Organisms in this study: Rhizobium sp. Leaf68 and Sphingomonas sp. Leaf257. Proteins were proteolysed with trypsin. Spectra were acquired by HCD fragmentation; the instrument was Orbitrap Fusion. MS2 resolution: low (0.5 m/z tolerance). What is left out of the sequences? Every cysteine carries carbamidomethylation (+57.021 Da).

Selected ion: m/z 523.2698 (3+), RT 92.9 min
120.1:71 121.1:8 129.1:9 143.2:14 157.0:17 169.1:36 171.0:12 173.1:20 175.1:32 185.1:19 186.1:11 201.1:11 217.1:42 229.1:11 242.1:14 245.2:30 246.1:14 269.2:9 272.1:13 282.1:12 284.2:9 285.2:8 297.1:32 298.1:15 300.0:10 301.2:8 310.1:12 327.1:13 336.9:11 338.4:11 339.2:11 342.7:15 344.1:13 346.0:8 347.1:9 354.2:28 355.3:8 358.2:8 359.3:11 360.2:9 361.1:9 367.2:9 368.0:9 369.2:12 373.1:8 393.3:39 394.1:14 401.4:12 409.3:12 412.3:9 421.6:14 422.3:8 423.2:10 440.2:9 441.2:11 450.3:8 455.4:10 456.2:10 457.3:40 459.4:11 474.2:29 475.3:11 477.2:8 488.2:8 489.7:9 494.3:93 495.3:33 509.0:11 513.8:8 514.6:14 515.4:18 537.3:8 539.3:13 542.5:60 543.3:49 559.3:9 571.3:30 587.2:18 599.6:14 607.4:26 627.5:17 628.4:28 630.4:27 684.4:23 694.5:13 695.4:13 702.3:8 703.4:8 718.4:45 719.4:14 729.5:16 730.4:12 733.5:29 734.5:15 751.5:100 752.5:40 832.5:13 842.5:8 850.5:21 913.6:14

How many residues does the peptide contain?
Its length is 14 residues.

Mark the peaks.
y1 +R 175.1
y2 +A 246.1
y3 +F 393.3
y4 +T 494.3
y5 +L 607.4
y6 +S 694.5
y7 +G 751.5
y8 +V 850.5
b2 +IM 245.2
b3 +N 359.3
b4 +D 474.2
b5 +P 571.3
b6 +F 718.4
b7++ +V 409.3
b4-H2O 456.2
a2 217.1
immonium F 120.1
y3 13C 394.1
b4 13C 475.3
y4 13C 495.3
b6 13C 719.4
y7 13C 752.5

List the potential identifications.
IMNDPFVGSLTFAR
Posterior probability: 99%

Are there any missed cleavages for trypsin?
Missed sites: 0.

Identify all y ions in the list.
y1, y2, y3, y4, y5, y6, y7 and y8.

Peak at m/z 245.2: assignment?
m/z 245.2 is labelled b2, which refers to the first 2 residues (IM), charge 1+.